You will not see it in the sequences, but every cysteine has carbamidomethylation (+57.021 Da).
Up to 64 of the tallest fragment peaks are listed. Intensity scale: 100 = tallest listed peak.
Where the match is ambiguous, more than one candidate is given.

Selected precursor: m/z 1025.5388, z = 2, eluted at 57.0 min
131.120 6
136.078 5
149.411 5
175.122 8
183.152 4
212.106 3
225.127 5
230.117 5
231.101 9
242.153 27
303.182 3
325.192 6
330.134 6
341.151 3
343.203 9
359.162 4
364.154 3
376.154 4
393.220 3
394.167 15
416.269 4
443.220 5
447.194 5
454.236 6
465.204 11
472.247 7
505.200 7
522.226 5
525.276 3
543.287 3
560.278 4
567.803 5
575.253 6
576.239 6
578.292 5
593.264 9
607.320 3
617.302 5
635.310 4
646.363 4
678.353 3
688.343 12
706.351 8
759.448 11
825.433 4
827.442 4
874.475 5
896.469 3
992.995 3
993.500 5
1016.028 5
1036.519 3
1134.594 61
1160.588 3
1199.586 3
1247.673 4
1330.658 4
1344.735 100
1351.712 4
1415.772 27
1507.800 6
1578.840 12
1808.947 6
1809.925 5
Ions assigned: 175.122 -> y1 +R, 303.182 -> y2 +Q, 416.269 -> y3 +L, 646.363 -> y5 +TE, 759.448 -> y6 +L, 874.475 -> y7 +D, 1134.594 -> y9 +PY, 567.803 -> y9++, 1247.673 -> y10 +I, 1344.735 -> y11 +P, 1415.772 -> y12 +A, 1578.840 -> y13 +Y, 1808.947 -> y15 +TE, 242.153 -> b2 +IQ, 343.203 -> b3 +T, 472.247 -> b4 +E, 635.310 -> b5 +Y, 706.351 -> b6 +A, 225.127 -> b2-NH3, 325.192 -> b3-H2O, 454.236 -> b4-H2O, 617.302 -> b5-H2O, 688.343 -> b6-H2O, 607.320 -> a5, 678.353 -> a6, 212.106 -> int QT-H2O, 230.117 -> int QT, 231.101 -> int TE, 341.151 -> int QTE-H2O, 359.162 -> int QTE, 364.154 -> int EYA, 376.154 -> int PYD, 394.167 -> int TEY, 465.204 -> int TEYA, 522.226 -> int QTEY, 136.078 -> immonium Y
Sequence: IQTEYAPIPYDLTELQR [very strong, 99%]
Modified residues: none | Elemental formula: C93H144N22O30 | Theoretical neutral mass: 2049.0419 Da | Precursor mass error: +10.3 ppm | Explained intensity: 76% | Cleavages seen: 13 of 16 | From protein: DNA topoisomerase (CKN69_12530, A0A7Z8G4C2) | Residues: 262-278 | Observed mass: 2049.063 Da | Residues the ladder does not order: I1-Q2, P9-Y10, T13-E14

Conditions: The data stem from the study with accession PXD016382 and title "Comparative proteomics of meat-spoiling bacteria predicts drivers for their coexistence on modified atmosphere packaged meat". Enzyme used for proteolysis: trypsin. The spectra come from Q Exactive HF-X, and fragmentation was by HCD.